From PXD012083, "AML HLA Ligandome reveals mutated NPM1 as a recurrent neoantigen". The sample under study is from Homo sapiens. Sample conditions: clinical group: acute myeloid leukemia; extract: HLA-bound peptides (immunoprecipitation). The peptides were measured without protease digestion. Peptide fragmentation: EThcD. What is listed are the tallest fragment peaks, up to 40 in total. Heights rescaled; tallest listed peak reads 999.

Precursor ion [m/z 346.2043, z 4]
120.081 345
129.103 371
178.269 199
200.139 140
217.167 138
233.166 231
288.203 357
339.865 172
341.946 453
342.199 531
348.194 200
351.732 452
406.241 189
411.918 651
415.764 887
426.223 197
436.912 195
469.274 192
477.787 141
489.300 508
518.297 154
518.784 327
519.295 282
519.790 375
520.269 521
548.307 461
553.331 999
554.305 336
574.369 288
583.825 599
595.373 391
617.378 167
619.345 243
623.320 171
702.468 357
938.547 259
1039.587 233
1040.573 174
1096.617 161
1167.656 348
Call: KAAGTKKQFQKF
Posterior probability: 99%
Modifications: none
Formula: C64H104N18O16
Precursor error: +0.2 ppm
Explained intensity: 72%
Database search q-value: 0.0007
Protein match: Small ribosomal subunit protein uS17 (RPS11, P62280)
Position in protein: 147-158
Protein's organism: Homo sapiens
Matched peaks:
120.081	Imm-F
200.139	b2
217.167	c2
288.203	c3
341.946	parent-NH3++++
342.199	parent-NH3++++ isotope
351.732	c7++
406.241	b11+++
411.918	c11+++
415.764	c8++
469.274	z7++
489.300	c9++
519.295	y8-NH3++
519.790	z8++
548.307	z9++
553.331	c10++
574.369	c6
583.825	z10++
617.378	c11++
619.345	z11++
702.468	c7
938.547	z7+H
1039.587	z8+H
1096.617	z9+H
1167.656	z10+H